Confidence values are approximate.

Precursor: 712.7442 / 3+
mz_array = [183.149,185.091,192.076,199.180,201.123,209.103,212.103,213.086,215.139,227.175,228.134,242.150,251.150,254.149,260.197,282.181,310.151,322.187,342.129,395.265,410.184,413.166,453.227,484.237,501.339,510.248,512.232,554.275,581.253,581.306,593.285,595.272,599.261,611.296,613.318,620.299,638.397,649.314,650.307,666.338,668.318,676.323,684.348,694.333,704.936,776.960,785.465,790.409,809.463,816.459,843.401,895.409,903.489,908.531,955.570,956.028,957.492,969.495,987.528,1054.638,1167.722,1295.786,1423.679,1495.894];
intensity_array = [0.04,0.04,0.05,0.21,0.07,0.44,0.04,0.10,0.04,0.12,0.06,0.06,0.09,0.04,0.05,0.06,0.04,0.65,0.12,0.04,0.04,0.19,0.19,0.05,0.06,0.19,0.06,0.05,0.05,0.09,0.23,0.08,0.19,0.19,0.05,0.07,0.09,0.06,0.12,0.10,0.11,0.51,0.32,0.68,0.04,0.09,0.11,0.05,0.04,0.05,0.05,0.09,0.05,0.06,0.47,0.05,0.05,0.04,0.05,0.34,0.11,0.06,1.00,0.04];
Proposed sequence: ILNNEGSLQIVGLFHVAAIK
Match probability: 99%
Error: +0.2 ppm; Backbone bonds with an ion: 13 of 19; Protein: Nucleoporin NUP159 (NUP159, P40477); Observed mass: 2135.211 Da; Stretches of unproven order: N3-E5, G12-L13, V16-A17, I19-K20
Peak assignments:
955.570: y9
1054.638: y10
199.180: a2
227.175: b2
1167.722: y11
785.465: y7
776.960: y15++
638.397: y6
501.339: y5
242.150: int(VAA)
1295.786: y12
260.197: y2
903.489: b17++
704.936: y13++
969.495: b9
1495.894: y14

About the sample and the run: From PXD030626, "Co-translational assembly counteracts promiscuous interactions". The biological source of the sample is Saccharomyces cerevisiae. Digestion enzyme: trypsin. Data were collected on Orbitrap Fusion Lumos. Where isotope peaks gave a fragment's charge, it was converted to its singly charged m/z.